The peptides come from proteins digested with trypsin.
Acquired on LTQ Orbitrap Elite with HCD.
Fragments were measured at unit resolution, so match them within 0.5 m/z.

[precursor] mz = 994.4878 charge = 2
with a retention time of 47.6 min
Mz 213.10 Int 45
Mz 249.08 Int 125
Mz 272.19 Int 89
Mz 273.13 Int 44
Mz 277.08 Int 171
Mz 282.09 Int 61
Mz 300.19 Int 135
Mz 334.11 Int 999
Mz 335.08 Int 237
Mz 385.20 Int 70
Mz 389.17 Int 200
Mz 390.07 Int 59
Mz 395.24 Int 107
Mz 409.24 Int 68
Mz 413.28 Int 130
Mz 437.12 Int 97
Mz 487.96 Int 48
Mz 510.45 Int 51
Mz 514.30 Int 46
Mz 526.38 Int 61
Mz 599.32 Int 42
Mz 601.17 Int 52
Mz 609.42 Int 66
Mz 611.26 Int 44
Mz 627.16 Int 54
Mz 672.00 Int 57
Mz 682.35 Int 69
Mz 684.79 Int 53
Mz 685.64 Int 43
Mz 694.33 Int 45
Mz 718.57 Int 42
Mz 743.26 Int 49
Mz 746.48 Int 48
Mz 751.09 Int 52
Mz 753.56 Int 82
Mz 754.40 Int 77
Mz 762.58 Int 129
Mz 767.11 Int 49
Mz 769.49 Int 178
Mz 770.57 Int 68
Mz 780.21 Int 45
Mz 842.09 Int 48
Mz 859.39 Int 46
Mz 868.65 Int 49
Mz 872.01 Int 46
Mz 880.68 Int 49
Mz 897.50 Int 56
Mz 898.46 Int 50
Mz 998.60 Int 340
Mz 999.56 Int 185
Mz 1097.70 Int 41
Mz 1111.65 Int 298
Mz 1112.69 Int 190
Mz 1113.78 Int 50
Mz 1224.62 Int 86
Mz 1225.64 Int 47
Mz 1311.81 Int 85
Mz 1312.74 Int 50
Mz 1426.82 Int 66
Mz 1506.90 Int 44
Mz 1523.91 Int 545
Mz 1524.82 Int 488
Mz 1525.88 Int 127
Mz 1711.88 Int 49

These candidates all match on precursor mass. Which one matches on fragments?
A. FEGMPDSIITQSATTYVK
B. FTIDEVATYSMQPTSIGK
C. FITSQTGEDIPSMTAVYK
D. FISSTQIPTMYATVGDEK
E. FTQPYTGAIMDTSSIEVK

It's A: FEGMPDSIITQSATTYVK. Series b and y, matched ions: 16 for A, 2 for B, 3 for C, 0 for D and 3 for E.

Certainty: 99%
Marked peaks: y3 409.24, y4 510.45, y5 611.26, y6 682.35, y7 769.49, y8 897.50, y9 998.60, y10 1111.65, y11 1224.62, y12 1311.81, y13 1426.82, y14 1523.91, y14++ 762.58, y16 1711.88, b2 277.08, b3 334.11, y14-NH3 1506.90, y14-H2O++ 753.56, b7-H2O 746.48, b8-H2O 859.39, a2 249.08, a4 437.12, y7 isotope 770.57, y9 isotope 999.56, y10 isotope 1112.69, y11 isotope 1225.64, y12 isotope 1312.74, y14 isotope 1524.82